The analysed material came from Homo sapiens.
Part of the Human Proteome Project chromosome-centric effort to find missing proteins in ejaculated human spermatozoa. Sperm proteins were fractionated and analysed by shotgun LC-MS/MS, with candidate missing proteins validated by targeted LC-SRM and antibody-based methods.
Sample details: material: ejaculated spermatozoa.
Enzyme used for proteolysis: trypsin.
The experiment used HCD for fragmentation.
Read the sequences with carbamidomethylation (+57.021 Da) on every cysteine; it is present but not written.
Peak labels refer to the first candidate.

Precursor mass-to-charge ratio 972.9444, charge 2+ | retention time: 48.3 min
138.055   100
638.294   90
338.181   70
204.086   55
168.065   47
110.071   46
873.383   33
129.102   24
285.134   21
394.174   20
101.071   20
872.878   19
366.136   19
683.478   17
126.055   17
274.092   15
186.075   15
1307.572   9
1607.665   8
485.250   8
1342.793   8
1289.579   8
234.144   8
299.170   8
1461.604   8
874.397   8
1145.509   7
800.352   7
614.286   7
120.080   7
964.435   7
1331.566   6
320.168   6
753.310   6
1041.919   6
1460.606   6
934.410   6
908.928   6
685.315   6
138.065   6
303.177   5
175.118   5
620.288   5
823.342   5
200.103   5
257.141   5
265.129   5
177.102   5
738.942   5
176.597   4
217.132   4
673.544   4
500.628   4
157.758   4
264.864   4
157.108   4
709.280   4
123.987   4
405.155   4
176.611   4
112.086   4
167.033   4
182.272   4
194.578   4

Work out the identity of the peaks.
234.144  y2 +SK
394.174  y3 +C
638.294  y5 +PF
753.310  y6 +D
1145.509  y9 +TYK
1331.566  y11 +AD
1460.606  y12 +E
872.878  y14++ +HF
338.181  b3 +TVH
485.250  b4 +F
614.286  b5 +E
685.315  b6 +A
800.352  b7 +D
1307.572  b11
129.102  y1-H2O
620.288  y5-H2O
320.168  b3-H2O
1289.579  b11-H2O
964.435  prec-NH3++
405.155  internal-PFC
110.071  immonium H
120.080  immonium F
873.383  y14++ isotope
1461.604  y12 isotope

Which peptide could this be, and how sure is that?
TVHFEADTYKDPFCSK, probability 99%

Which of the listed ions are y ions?
y2, y3, y5, y6, y9, y11, y12 and y14.

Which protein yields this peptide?
Calmin (CLMN, Q96JQ2), residues 425 to 440.